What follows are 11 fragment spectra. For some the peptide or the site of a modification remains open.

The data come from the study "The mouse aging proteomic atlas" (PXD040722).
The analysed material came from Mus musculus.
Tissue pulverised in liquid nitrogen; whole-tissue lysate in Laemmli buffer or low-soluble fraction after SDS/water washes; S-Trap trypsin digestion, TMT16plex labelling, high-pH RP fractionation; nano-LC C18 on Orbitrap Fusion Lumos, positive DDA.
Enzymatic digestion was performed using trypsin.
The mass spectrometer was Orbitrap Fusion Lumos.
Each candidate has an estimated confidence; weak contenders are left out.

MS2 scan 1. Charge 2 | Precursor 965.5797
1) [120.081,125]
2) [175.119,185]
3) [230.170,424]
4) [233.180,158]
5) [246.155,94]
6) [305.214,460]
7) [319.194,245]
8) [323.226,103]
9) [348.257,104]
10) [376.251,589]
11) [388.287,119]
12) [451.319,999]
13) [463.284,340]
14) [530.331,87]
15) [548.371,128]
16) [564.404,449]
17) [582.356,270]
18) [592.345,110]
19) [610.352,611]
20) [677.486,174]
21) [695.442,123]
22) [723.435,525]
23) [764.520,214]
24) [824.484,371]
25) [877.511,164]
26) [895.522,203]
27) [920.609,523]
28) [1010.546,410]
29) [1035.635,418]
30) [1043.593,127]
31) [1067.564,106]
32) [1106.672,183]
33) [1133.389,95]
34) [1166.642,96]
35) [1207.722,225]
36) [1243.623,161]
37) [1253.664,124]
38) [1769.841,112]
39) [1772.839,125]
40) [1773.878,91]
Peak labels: 120.081: imm. F, 305.214: tag ion, 348.257: a1+, 376.251: b1+, 451.319: y1+, 463.284: b2+, 564.404: y2+, 582.356: a3+, 592.345: b3-H2O+, 610.352: b3+, 677.486: y3+, 695.442: a4+, 723.435: b4+, 764.520: y4+, 824.484: b5+, 877.511: b6-H2O+, 895.522: b6+, 920.609: y6+, 1010.546: b7+, 1035.635: y7+, 1067.564: b8+, 1106.672: y8+, 1166.642: b9+, 1207.722: y9+, 1253.664: b10+
Top hit: [TMTpro]-ASFITAN[Deamidated]GVSLLK[TMTpro] (99%)
Formula: C76[13C]14H150N16[15N]4O25; Share of listed intensity explained: 78%; Protein match: Protein unc-45 homolog A (Unc45a, Q99KD5); Residues: 471-483; Observed mass: 1929.145 Da

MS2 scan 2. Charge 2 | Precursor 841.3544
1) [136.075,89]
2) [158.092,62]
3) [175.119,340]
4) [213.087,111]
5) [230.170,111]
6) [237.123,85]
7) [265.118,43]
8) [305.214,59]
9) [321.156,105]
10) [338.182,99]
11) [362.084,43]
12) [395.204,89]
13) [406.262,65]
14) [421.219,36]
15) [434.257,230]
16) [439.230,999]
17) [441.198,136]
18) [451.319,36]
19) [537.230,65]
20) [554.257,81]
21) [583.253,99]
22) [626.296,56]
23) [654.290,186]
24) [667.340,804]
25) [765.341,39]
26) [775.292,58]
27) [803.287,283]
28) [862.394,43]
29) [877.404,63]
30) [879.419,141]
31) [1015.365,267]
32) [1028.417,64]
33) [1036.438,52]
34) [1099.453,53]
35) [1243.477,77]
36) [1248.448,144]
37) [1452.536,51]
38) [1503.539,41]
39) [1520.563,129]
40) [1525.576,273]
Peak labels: 136.075: imm. Y, 158.092: y1-NH3+, 175.119: y1+, 213.087: internal-PD, 237.123: internal-TY-CO, 265.118: internal-TY, 305.214: tag ion, 321.156: y2-NH3+, 338.182: y2+, 362.084: internal-C[+45.9877]PD, 406.262: a1+, 421.219: y3-H2O+, 434.257: b1+, 439.230: y3+, 441.198: internal-PDID, 537.230: y4-NH3+, 554.257: y4+, 583.253: b2+, 626.296: a3+, 654.290: b3+, 667.340: y5+, 765.341: y6-NH3+, 775.292: a4+, 803.287: b4+, 862.394: y7-NH3+, 879.419: y7+, 1015.365: b6+, 1028.417: y8+, 1099.453: y9+, 1243.477: b8+, 1248.448: y10+
Top hit: [+304.2071]-EC[+45.9877]AC[+45.9877]PDIDTYR (90%)
Protein match: Indolethylamine N-methyltransferase (Inmt, P40936); Residues: 168-178; Observed mass: 1680.694 Da

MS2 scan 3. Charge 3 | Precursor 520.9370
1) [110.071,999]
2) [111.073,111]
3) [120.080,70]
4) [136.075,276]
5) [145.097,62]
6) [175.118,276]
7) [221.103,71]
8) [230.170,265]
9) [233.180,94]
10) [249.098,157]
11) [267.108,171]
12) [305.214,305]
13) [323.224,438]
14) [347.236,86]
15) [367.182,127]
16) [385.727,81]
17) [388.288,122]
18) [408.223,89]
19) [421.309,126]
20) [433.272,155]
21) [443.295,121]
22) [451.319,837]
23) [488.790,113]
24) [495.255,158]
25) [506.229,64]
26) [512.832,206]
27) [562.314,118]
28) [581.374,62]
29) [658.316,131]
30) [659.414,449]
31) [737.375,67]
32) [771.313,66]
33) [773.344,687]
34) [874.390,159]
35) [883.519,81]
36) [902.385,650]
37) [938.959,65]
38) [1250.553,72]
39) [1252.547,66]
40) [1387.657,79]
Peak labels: 110.071: imm. H, 111.073: imm. H isotope, 136.075: imm. Y, 249.098: internal-EH-H2O, 267.108: internal-EH, 305.214: tag ion, 385.727: y4-H2O++, 408.223: b1+, 451.319: y1+, 495.255: b2+, 658.316: b3+, 659.414: y3+, 773.344: b4+, 874.390: a5+, 902.385: b5+
Top hit: [+304.2071]-CSYDEHAK[+304.2071] (85%)
Protein match: Albumin (Alb, P07724); Residues: 58-65; Observed mass: 1559.789 Da

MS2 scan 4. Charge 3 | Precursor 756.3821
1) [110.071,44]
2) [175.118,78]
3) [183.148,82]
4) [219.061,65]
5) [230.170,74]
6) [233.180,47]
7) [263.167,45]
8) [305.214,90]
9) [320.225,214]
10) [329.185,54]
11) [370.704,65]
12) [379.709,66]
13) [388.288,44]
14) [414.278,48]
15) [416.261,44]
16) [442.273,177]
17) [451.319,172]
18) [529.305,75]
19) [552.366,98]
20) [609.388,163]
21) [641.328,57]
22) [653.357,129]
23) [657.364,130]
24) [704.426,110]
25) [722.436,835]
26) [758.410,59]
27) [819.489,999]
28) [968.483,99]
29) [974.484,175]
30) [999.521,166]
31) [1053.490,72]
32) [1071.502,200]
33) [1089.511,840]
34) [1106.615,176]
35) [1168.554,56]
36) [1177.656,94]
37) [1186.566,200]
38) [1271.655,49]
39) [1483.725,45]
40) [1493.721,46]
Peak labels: 110.071: imm. H, 305.214: tag ion, 329.185: b3++, 370.704: b4-H2O++, 379.709: b4++, 414.278: a1+, 442.273: b1+, 451.319: y1+, 529.305: b2+, 552.366: y2+, 609.388: y3+, 641.328: b9-H2O++, 657.364: b3+, 704.426: y4-H2O+, 722.436: y4+, 758.410: b4+, 819.489: y5+, 968.483: y6+, 974.484: b6+, 1071.502: b7-H2O+, 1089.511: b7+, 1168.554: b8-H2O+, 1186.566: b8+
Top hit: [+304.2071]-HSQTTDDPLC[+45.9877]PP[+15.9949]GTK[+304.2071] (40%)
Observed mass: 2266.124 Da

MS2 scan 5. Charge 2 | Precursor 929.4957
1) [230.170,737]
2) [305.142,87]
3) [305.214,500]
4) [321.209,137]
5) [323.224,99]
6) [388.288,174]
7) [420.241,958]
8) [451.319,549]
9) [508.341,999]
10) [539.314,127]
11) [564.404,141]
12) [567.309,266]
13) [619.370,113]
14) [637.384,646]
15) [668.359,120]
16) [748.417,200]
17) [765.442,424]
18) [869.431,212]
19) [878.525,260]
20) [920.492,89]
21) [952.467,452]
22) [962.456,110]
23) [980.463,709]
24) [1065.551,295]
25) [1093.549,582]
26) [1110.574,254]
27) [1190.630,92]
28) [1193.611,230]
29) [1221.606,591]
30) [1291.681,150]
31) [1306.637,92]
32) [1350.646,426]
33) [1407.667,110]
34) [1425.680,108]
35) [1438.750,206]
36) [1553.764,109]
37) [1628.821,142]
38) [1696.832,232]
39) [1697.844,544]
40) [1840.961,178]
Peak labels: 305.214: tag ion, 420.241: b1+, 451.319: y1+, 508.341: y2+, 539.314: a2+, 567.309: b2+, 619.370: y3-H2O+, 637.384: y3+, 668.359: b3+, 748.417: y4-NH3+, 765.442: y4+, 878.525: y5+, 920.492: p-H2O++, 952.467: a6+, 962.456: b6-H2O+, 980.463: b6+, 1065.551: a7+, 1093.549: b7+, 1190.630: y8+, 1193.611: a8+, 1221.606: b8+, 1291.681: y9+, 1350.646: b9+, 1407.667: b10+, 1438.750: y10+
Top hit: [TMTpro]-DFTD[Dehydrated]SQLQEGK[TMTpro] (60%) or [TMTpro]-DFTDS[Dehydrated]QLQEGK[TMTpro] (30%)
Protein match: Transgelin (Tagln, P37804); Residues: 162-172; Observed mass: 1856.977 Da

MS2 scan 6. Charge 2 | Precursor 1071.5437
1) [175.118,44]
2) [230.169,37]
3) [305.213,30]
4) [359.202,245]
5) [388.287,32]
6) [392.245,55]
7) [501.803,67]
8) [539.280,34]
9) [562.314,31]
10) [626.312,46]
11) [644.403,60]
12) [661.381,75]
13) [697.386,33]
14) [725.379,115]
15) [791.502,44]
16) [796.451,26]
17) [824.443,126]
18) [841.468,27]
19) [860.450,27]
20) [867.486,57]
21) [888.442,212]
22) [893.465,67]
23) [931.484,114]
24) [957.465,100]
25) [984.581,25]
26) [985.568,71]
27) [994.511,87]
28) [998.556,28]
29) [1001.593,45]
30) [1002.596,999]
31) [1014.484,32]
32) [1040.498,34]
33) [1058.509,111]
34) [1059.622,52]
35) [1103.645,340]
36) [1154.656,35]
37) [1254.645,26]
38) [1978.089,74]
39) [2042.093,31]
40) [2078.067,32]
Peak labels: 175.118: y1+, 305.213: tag ion, 359.202: y3+, 392.245: b1+, 501.803: y6++, 539.280: b2+, 562.314: b3-CH4SO+, 626.312: b3+, 644.403: internal-PNK[+304.2071], 661.381: b4-CH4SO+, 697.386: a4+, 725.379: b4+, 791.502: y4+, 824.443: b5-CH4SO+, 860.450: a5+, 888.442: b5+, 984.581: y6-H2O+, 985.568: y6-NH3+, 1002.596: y6+, 1103.645: y7+
Top hit: [+304.2071]-SM[+15.9949]SVYC[+45.9877]TPNK[+304.2071]PSR with an M+2 precursor (90%)
Protein match: Sarcoplasmic/endoplasmic reticulum calcium ATPase 2 (Atp2a2, O55143); Residues: 493-505; Observed mass: 2141.073 Da (M+2 peak)

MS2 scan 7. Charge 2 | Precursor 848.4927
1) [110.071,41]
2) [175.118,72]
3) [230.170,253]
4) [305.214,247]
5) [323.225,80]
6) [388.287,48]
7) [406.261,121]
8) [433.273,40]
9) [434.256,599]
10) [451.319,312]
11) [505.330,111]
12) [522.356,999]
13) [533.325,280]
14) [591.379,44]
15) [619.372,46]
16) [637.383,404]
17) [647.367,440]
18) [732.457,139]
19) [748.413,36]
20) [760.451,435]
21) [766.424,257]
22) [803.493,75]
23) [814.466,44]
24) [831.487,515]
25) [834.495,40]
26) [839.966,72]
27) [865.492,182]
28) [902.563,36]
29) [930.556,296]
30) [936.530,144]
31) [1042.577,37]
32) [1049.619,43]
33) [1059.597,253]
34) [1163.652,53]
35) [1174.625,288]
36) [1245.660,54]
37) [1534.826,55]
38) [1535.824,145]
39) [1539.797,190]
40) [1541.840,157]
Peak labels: 305.214: tag ion, 406.261: a1+, 434.256: b1+, 451.319: y1+, 505.330: a2+, 522.356: y2+, 533.325: b2+, 619.372: a3+, 637.383: y3+, 647.367: b3+, 732.457: a4+, 748.413: y4-H2O+, 760.451: b4+, 766.424: y4+, 803.493: a5+, 814.466: b5-NH3+, 831.487: b5+, 865.492: y5+, 902.563: a6+, 930.556: b6+, 936.530: y6+, 1042.577: b7-NH3+, 1049.619: y7+, 1059.597: b7+, 1163.652: y8+, 1174.625: b8+, 1245.660: b9+
Top hit: [TMTpro]-EVNLAVEN[Deamidated]AK[TMTpro] (99%)
Formula: C62[13C]14H128N14[15N]4O24; Share of listed intensity explained: 84%; Protein match: 4-trimethylaminobutyraldehyde dehydrogenase (Aldh9a1, Q9JLJ2); Residues: 50-59; Observed mass: 1694.971 Da

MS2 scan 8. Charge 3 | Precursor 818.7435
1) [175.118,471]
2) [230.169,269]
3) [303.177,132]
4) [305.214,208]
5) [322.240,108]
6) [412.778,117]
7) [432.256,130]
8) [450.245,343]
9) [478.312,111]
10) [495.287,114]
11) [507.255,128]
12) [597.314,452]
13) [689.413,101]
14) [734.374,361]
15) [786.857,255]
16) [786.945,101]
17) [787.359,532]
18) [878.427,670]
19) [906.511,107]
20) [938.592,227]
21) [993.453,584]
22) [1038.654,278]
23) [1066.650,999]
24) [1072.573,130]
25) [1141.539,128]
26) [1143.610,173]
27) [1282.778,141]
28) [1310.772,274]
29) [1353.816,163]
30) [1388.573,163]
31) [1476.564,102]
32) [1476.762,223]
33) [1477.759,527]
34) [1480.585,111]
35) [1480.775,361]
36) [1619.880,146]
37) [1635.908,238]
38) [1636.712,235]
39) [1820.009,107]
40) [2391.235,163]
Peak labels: 175.118: y1+, 303.177: y2+, 305.214: tag ion, 412.778: b2++, 450.245: y3+, 597.314: y4+, 734.374: y5+, 878.427: y7+, 938.592: b3+, 993.453: y8+, 1038.654: a4+, 1066.650: b4+, 1282.778: a6+, 1310.772: b6+
Top hit: [+304.2071]-SK[+304.2071]NQPFC[+45.9877]DGSHFFQR with an M+2 precursor (90%)
Protein match: CDGSH iron-sulfur domain-containing protein 3, mitochondrial (Cisd3, B1AR13); Residues: 75-89; Observed mass: 2453.209 Da (M+2 peak)

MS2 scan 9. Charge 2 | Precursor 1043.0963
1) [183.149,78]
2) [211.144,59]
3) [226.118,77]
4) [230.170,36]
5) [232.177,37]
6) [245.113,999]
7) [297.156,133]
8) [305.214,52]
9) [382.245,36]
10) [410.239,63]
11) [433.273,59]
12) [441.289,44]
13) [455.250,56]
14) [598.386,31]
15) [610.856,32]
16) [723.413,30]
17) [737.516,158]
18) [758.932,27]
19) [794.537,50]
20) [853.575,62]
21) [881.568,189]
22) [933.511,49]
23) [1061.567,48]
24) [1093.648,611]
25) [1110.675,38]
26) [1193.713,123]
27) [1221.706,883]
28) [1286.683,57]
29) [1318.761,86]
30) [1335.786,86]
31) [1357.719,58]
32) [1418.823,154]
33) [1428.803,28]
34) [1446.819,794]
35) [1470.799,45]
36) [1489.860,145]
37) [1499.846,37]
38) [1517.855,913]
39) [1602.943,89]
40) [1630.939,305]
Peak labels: 183.149: internal-LP-CO, 211.144: internal-LP, 226.118: internal-QP, 245.113: y2+, 297.156: internal-PQA, 305.214: tag ion, 410.239: internal-PQAL, 455.250: y4+, 737.516: b1+, 794.537: b2+, 853.575: a3+, 881.568: b3+, 1093.648: b5+, 1193.713: a6+, 1221.706: b6+, 1318.761: b7+, 1418.823: a8+, 1428.803: b8-H2O+, 1446.819: b8+, 1489.860: a9+, 1499.846: b9-H2O+, 1517.855: b9+, 1602.943: a10+, 1630.939: b10+
Top hit: [TMTpro]-K[TMTpro]GSPDQPQALPLPE (99%)
Formula: C81[13C]14H155N19[15N]4O28; Share of listed intensity explained: 90%; Protein match: Apolipoprotein A-IV (Apoa4, P06728); Residues: 361-374; Observed mass: 2084.178 Da; Cleavage: one end was not made by the enzyme

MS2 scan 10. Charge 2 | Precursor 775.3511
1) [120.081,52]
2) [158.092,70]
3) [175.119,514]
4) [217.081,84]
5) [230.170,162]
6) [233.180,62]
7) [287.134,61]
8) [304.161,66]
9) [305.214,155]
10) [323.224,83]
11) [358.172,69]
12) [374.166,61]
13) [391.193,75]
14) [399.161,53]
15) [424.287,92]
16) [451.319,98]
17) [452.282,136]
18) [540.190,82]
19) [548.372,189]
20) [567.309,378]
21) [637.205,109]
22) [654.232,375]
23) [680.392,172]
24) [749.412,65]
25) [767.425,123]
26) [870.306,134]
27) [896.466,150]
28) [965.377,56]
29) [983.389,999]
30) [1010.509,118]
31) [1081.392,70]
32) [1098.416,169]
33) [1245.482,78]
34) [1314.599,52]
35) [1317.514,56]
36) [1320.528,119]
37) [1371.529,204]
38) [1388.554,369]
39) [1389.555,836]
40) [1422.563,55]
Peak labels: 120.081: imm. F, 158.092: y1-NH3+, 175.119: y1+, 217.081: internal-SE, 287.134: y2-NH3+, 304.161: y2+, 305.214: tag ion, 374.166: y3-NH3+, 391.193: y3+, 424.287: a1+, 452.282: b1+, 540.190: y4+, 567.309: b2+, 637.205: y5-NH3+, 654.232: y5+, 680.392: b3+, 749.412: b4-H2O+, 767.425: b4+, 870.306: y7+, 896.466: b5+, 965.377: y8-H2O+, 983.389: y8+, 1010.509: b6+, 1081.392: y9-NH3+, 1098.416: y9+
Top hit: [+304.2071]-FDLSENC[+45.9877]SER (90%)
Protein match: Dynactin subunit 1 (Dctn1, O08788); Residues: 630-639; Observed mass: 1548.688 Da

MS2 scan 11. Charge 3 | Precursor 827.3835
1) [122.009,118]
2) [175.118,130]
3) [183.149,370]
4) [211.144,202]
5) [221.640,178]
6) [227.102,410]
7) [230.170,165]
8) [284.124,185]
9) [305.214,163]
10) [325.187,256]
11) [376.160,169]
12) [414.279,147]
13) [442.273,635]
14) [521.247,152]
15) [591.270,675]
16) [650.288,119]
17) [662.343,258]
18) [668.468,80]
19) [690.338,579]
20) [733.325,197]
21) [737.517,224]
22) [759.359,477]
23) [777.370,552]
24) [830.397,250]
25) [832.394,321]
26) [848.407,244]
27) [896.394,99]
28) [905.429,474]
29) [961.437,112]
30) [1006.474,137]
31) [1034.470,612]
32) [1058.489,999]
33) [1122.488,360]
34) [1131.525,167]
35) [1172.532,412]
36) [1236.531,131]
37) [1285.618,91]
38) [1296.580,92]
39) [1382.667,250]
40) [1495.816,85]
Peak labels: 175.118: y1+, 183.149: internal-PI-CO, 211.144: internal-PI, 221.640: b1++, 227.102: internal-EP, 284.124: internal-GEP, 305.214: tag ion, 325.187: internal-PIN, 376.160: y2-NH3+, 414.279: a1+, 442.273: b1+, 521.247: y3+, 591.270: b2+, 650.288: y4+, 662.343: a3+, 690.338: b3+, 733.325: y5-CH4SO+, 759.359: b4-H2O+, 777.370: b4+, 830.397: b5-H2O+, 832.394: y6-CH4SO+, 848.407: b5+, 896.394: y6+, 905.429: b6+, 961.437: y7-CH4SO+, 1006.474: a7+, 1034.470: b7+, 1058.489: y8-CH4SO+, 1122.488: y8+, 1131.525: b8+, 1172.532: y9-CH4SO+, 1236.531: y9+, 1285.618: y10-CH4SO+, 1382.667: y11-CH4SO+
Top hit: [+304.2071]-HC[+45.9877]VSAGEPINPEVM[+15.9949]EQW[+31.9898]R (40%)
Observed mass: 2479.129 Da